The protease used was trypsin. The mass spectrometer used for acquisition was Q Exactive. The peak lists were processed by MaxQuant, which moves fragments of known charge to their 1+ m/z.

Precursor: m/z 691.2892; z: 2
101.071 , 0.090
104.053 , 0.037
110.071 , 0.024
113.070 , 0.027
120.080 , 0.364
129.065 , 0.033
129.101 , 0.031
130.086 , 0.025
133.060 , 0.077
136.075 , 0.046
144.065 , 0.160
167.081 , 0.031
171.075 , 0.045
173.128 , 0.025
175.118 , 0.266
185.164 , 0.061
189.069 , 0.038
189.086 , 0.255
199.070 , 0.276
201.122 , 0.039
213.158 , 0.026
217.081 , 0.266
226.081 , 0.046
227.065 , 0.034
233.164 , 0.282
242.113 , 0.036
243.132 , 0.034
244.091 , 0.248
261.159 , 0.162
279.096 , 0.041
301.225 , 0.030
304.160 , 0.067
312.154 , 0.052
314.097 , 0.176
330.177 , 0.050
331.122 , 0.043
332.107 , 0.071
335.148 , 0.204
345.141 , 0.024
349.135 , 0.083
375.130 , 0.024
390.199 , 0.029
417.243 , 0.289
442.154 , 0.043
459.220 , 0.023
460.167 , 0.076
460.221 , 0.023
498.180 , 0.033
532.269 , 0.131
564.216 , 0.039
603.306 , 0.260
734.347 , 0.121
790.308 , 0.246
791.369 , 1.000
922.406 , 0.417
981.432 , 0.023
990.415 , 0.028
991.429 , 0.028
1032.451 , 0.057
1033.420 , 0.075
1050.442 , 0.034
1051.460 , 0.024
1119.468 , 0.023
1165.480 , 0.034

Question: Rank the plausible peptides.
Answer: DTDQMGMADIER
How sure: 99%

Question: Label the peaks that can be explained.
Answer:
y7+ 791.369
y8+ 922.406
y3+ 417.243
b2-H2O+ 199.070
b2+ 217.081
y1+ 175.118
y5+ 603.306
a2+ 189.086
internal DQ 244.091
b3-H2O+ 314.097
y4+ 532.269
y6+ 734.347
imm. Q 101.071
b4+ 460.167
b3+ 332.107
y2+ 304.160
y9-H2O+ 1032.451
b4-H2O+ 442.154
internal MG 189.069
imm. M 104.053
internal IE 243.132
internal TDQ 345.141
internal DQM 375.130